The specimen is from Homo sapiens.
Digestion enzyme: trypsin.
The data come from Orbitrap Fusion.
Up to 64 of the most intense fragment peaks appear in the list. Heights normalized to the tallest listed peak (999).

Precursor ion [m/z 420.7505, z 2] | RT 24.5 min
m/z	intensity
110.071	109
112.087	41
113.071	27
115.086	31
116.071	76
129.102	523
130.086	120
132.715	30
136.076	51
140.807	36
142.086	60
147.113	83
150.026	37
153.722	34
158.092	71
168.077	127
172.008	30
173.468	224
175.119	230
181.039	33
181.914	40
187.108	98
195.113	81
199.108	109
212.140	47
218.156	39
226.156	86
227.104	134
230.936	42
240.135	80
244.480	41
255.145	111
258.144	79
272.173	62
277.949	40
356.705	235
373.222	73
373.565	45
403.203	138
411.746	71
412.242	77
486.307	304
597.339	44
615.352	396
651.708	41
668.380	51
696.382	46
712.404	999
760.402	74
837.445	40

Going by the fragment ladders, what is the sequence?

A precursor at m/z 420.7505 with charge 2+ means a neutral mass of 839.486 Da.

For the y series, read from the C-terminus and start from water plus a proton (19.018):
y1 175.119: +156.101 = R
y2 272.173: +97.054 = P
y3 373.222: +101.049 = T
y4 486.307: +113.085 = L/I
y5 615.352: +129.045 = E
y6 712.404: +97.052 = P
Remaining mass between the last y ion and MH+: 128.09 = K

We match the spectrum to KPEITPR, calculated mass 839.487 Da. The ladders do not distinguish L from I.

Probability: 99%
Peak assignments:
112.087: imm R-NH3
158.092: y1-NH3+
175.119: y1+
199.108: int(TP)
226.156: b2+
227.104: int(PE)
255.145: y2-NH3+
272.173: y2+
356.705: y6++
373.222: y3+
411.746: precursor-H2O++
412.242: precursor-NH3++
486.307: y4+
597.339: y5-H2O+
615.352: y5+
712.404: y6+